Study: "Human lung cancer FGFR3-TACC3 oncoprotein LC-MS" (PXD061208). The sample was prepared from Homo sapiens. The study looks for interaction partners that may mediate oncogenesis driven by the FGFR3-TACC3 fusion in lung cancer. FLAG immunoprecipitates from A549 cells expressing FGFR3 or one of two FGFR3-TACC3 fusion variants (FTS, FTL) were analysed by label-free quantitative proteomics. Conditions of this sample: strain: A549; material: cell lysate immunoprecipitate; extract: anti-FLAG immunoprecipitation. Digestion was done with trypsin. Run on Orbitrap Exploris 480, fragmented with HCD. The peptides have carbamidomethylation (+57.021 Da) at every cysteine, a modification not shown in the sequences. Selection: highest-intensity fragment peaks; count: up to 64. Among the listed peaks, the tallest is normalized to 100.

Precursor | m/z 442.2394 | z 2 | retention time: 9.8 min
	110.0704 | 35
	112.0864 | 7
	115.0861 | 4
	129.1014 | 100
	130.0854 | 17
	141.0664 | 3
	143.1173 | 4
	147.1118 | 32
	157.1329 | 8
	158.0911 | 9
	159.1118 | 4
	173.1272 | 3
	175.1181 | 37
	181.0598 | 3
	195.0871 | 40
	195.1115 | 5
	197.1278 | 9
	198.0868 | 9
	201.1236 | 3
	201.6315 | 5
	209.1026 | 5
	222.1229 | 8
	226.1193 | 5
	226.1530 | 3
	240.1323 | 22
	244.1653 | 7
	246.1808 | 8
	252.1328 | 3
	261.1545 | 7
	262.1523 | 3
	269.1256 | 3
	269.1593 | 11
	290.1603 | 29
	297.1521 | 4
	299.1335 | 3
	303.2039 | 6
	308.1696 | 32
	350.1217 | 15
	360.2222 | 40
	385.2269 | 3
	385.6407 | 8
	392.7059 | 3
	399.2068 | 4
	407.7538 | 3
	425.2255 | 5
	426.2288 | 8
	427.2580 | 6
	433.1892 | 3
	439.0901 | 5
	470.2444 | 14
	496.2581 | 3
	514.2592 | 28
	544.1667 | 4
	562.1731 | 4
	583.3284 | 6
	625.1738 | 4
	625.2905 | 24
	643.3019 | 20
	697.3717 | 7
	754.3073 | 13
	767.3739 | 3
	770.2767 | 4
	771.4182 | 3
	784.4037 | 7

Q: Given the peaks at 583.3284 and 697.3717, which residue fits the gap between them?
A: A gap of 114.0433 fits asparagine (N), residue mass 114.0429.

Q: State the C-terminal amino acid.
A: Arginine, written R.

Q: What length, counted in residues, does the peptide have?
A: Number of residues: 8.

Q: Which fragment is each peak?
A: y1 +R = 175.1181, y2 +S = 262.1523, y3 +H = 399.2068, y4 +A = 470.2444, y5 +I = 583.3284, y6 +N = 697.3717, y7 +S = 784.4037, y7++ = 392.7059, y1-NH3 = 158.0911, y7-NH3 = 767.3739, a2 = 159.1118, H immonium = 110.0704, R-NH3 immonium = 112.0864

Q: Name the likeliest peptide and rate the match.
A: VSNIAHSR (prob. 0.99)